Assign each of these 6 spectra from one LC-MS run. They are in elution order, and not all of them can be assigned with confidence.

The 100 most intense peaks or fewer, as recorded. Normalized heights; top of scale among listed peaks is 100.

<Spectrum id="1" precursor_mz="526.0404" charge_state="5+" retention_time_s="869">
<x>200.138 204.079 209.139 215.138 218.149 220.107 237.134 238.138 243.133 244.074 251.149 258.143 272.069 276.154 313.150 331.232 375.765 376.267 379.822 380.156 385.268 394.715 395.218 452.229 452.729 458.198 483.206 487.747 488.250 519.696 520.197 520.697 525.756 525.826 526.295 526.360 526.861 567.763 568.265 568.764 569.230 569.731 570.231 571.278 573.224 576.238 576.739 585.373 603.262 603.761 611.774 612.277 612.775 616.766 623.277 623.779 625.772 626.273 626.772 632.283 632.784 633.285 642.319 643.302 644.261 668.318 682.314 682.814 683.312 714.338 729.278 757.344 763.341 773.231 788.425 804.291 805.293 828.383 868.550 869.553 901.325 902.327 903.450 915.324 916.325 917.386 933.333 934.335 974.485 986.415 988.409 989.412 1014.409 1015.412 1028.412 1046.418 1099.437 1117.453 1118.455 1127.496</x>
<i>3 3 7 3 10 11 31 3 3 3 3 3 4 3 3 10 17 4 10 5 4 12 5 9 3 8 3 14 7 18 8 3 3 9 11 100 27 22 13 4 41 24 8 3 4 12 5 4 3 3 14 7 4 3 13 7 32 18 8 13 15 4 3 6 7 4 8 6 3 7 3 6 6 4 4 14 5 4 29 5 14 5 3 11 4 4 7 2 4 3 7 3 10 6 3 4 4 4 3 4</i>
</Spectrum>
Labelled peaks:
218.149,y2+
331.232,y3+
788.425,y7+
394.715,y7++
903.450,y8+
452.229,y8++
974.485,y9+
487.747,y9++
567.763,y10++
632.283,y11++
237.134,b2+
668.318,b5+
483.206,b7++
569.230,b9++
379.822,b9+++
625.772,b10++
682.314,b11++
200.138,y2-H2O+
623.277,y11-H2O++
616.766,b10-H2O++
209.139,a2+
215.138,LE-CO internal
243.133,LE internal
258.143,KE internal
458.198,ADDR internal
238.138,b2+ iso1
380.156,b9+++ iso1
395.218,y7++ iso1
452.729,y8++ iso1
488.250,y9++ iso1
568.265,y10++ iso1
568.764,y10++ iso2
569.731,b9++ iso1
570.231,b9++ iso2
623.779,y11-H2O++ iso1
626.273,b10++ iso1
626.772,b10++ iso2
632.784,y11++ iso1
633.285,y11++ iso2
682.814,b11++ iso1
683.312,b11++ iso2
Candidate: VHKEC[+71.0371]C[+57.0215]HGDLLEC[+57.0215]ADDRADLAK, probability 0.70

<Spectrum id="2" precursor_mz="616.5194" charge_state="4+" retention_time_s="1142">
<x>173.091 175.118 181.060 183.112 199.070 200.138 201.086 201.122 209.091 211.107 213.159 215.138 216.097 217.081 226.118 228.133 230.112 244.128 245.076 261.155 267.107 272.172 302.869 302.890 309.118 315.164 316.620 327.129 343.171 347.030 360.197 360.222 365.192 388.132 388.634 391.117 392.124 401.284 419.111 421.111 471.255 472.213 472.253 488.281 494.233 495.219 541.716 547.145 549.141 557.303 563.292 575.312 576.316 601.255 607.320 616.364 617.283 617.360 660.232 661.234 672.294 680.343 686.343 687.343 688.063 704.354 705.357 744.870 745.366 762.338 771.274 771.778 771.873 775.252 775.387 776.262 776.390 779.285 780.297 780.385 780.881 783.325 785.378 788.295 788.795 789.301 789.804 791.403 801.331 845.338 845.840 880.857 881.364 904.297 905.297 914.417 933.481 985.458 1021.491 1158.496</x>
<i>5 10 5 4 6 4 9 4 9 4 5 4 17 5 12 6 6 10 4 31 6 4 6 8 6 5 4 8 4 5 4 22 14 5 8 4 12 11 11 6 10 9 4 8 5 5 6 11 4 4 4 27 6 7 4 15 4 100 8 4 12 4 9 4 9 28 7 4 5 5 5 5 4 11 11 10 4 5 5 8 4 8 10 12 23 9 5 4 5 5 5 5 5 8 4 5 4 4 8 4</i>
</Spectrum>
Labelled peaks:
261.155,y2+
360.222,y3+
488.281,y4+
575.312,y5+
704.354,y6+
775.387,y7+
680.343,y12++
744.870,y13++
780.385,y14++
228.133,b2+
365.192,b3+
547.145,b4+
660.232,b5+
775.252,b6+
388.132,b6++
904.297,b7+
788.295,b13++
244.128,y2-NH3+
471.255,y4-NH3+
557.303,y5-H2O+
686.343,y6-H2O+
771.873,y14-NH3++
211.107,b2-NH3+
779.285,b13-H2O++
200.138,a2+
315.164,SQV internal
343.171,RAD internal
472.213,ERAD internal
576.316,y5+ iso1
661.234,b5+ iso1
687.343,y6-H2O+ iso1
705.357,y6+ iso1
745.366,y13++ iso1
776.390,y7+ iso1
780.881,y14++ iso1
788.795,b13++ iso1
789.301,b13++ iso2
789.804,b13++ iso3
905.297,b7+ iso1
Candidate: VQHELDEAEERADIAESQVNK, carrying an iron(III) ion in place of three protons (+52.911 Da) at an undetermined site, probability 0.90

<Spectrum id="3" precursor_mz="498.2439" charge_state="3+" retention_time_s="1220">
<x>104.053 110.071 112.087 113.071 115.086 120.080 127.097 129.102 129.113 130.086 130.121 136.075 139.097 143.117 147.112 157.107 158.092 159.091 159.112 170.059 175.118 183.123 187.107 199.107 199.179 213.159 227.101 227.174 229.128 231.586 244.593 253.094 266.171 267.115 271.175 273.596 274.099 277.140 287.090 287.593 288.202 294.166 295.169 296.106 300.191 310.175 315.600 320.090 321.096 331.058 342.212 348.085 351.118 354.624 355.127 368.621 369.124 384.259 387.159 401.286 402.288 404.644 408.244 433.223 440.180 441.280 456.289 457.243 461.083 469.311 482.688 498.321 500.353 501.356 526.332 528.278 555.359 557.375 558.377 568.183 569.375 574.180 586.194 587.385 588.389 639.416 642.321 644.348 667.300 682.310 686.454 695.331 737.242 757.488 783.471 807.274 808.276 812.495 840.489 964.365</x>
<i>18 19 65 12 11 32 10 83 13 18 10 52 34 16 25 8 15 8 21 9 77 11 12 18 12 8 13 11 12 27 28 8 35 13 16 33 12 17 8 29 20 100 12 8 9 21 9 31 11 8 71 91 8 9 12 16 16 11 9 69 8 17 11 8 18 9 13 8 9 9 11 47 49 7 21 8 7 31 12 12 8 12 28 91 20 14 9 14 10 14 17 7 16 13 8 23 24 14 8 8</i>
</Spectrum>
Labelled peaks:
175.118,y1+
288.202,y2+
401.286,y3+
500.353,y4+
587.385,y5+
686.454,y6+
757.488,y7+
294.166,b2+
287.090,b4++
368.621,b5++
807.274,b6+
157.107,y1-H2O+
158.092,y1-NH3+
271.175,y2-NH3+
384.259,y3-NH3+
569.375,y5-H2O+
277.140,b2-NH3+
187.107,b3-H2O++
129.113,a1+
266.171,a2+
300.191,SVL internal
110.071,immonium H
112.087,immonium R-NH3
136.075,immonium Y
295.169,b2+ iso1
402.288,y3+ iso1
501.356,y4+ iso1
588.389,y5+ iso1
Candidate: RHPEYAVSVLLR, carrying an iron(III) ion in place of three protons (+52.911 Da) at an undetermined site, probability 0.90

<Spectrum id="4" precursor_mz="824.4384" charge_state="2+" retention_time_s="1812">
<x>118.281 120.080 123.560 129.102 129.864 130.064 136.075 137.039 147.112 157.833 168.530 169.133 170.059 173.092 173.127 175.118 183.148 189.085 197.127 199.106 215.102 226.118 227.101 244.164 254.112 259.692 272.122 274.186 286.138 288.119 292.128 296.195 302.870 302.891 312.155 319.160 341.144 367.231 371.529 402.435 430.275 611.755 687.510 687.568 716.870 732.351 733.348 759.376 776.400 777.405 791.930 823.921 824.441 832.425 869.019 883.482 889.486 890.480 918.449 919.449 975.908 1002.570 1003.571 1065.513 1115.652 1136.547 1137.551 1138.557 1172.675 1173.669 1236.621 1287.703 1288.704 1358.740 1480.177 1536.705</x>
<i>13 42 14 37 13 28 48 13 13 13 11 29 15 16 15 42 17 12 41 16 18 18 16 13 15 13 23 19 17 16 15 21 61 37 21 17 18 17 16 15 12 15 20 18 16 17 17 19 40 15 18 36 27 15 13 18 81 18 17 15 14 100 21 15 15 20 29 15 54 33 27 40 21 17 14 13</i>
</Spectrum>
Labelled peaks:
175.118,y1+
274.186,y2+
430.275,y4+
776.400,y6+
889.486,y7+
1002.570,y8+
1115.652,y9+
1172.675,y10+
1287.703,y11+
1358.740,y12+
189.085,b2+
272.122,b3-H2O+
286.138,DGL internal
288.119,TAD internal
777.405,y6+ iso1
1003.571,y8+ iso1
1173.669,y10+ iso1
1288.704,y11+ iso1
Candidate: TSTADGLLLW[+31.9898]QGVVR, probability 0.90
Elemental formula: C72H118N20O24

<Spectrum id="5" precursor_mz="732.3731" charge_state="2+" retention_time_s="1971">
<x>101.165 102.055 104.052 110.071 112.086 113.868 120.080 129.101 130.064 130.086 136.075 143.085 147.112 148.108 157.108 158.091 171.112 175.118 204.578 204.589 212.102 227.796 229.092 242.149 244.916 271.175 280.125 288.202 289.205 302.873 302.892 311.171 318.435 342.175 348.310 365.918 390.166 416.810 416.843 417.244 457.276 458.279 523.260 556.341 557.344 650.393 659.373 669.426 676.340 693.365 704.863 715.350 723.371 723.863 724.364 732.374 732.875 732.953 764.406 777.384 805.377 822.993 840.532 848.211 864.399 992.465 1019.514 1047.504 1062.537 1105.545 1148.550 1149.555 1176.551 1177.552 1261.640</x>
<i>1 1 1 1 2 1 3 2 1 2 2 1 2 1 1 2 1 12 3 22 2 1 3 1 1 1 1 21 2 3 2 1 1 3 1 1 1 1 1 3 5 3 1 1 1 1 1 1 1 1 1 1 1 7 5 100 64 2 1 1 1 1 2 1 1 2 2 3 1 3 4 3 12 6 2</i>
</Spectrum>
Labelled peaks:
175.118,y1+
288.202,y2+
417.244,y3+
659.373,y5+
229.092,b2+
342.175,b3+
805.377,b7+
1047.504,b9+
1176.551,b10+
157.108,y1-H2O+
158.091,y1-NH3+
271.175,y2-NH3+
864.399,y7-NH3+
992.465,y8-NH3+
1105.545,y9-NH3+
777.384,a7+
1019.514,a9+
1148.550,a10+
723.371,prec-H2O++
723.863,prec-NH3++
732.374,prec++
242.149,LQ internal
102.055,immonium E
112.086,immonium R-NH3
289.205,y2+ iso1
724.364,prec-NH3++ iso1
732.875,prec++ iso1
1149.555,a10+ iso1
1177.552,b10+ iso1
Candidate: NNLLQAELEELR and a sodium ion in place of a proton (+21.982 Da), position not fixed by the fragments, probability 0.90

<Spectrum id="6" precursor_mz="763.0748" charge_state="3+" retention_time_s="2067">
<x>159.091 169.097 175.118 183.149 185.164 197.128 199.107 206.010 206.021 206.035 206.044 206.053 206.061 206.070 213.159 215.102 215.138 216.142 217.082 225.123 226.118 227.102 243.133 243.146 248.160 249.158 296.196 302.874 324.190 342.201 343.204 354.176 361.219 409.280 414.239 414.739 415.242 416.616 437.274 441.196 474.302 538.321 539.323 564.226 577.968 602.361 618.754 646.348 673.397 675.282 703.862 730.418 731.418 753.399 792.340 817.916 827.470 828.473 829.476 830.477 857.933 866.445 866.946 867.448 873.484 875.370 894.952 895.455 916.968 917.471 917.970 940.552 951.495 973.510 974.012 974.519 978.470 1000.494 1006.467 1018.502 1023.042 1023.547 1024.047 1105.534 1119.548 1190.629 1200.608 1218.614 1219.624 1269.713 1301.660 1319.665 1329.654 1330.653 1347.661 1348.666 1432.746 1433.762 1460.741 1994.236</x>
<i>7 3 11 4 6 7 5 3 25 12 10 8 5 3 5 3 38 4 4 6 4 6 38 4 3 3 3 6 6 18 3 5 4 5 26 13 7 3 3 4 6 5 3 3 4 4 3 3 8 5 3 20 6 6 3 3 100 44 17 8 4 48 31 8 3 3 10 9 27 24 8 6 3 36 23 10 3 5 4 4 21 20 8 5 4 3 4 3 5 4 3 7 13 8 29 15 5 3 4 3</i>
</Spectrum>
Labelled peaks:
175.118,y1+
361.219,y3+
474.302,y4+
602.361,y5+
673.397,y6+
730.418,y7+
827.470,y8+
414.239,y8++
940.552,y9+
1269.713,y12+
703.862,y13++
753.399,y14++
817.916,y15++
866.445,y16++
916.968,y17++
973.510,y18++
1023.042,y19++
243.133,b2+
342.201,b3+
1018.502,b9+
1218.614,b11+
1347.661,b12+
1460.741,b13+
857.933,y16-NH3++
225.123,b2-H2O+
324.190,b3-H2O+
437.274,b4-H2O+
538.321,b5-H2O+
1000.494,b9-H2O+
1200.608,b11-H2O+
1329.654,b12-H2O+
215.138,a2+
1190.629,a11+
1319.665,a12+
1432.746,a13+
185.164,LV-CO internal
199.107,TP internal
213.159,LV internal
217.082,SE internal
226.118,PGA internal
227.102,PE internal
354.176,PGAQ internal
216.142,a2+ iso1
343.204,b3+ iso1
414.739,y8++ iso1
415.242,y8++ iso2
539.323,b5-H2O+ iso1
731.418,y7+ iso1
828.473,y8+ iso1
829.476,y8+ iso2
830.477,y8+ iso3
866.946,y16++ iso1
867.448,y16++ iso2
917.471,y17++ iso1
917.970,y17++ iso2
974.012,y18++ iso1
974.519,y18++ iso2
1023.547,y19++ iso1
1024.047,y19++ iso2
1330.653,b12-H2O+ iso1
1348.666,b12+ iso1
Candidate: ELVITPEVDLSEIPGAQISVR and a sodium ion in place of a proton (+21.982 Da), position not fixed by the fragments, probability 0.90

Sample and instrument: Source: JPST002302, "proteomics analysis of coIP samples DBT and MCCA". Species: Mus musculus. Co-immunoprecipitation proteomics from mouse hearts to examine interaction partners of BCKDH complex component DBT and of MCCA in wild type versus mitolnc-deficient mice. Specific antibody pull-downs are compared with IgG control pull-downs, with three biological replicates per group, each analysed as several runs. Conditions of this sample: genotype: wild type; treatment: anti-DBT antibody pull-down. The sample was digested using trypsin. Data were collected with HCD fragmentation on Q Exactive.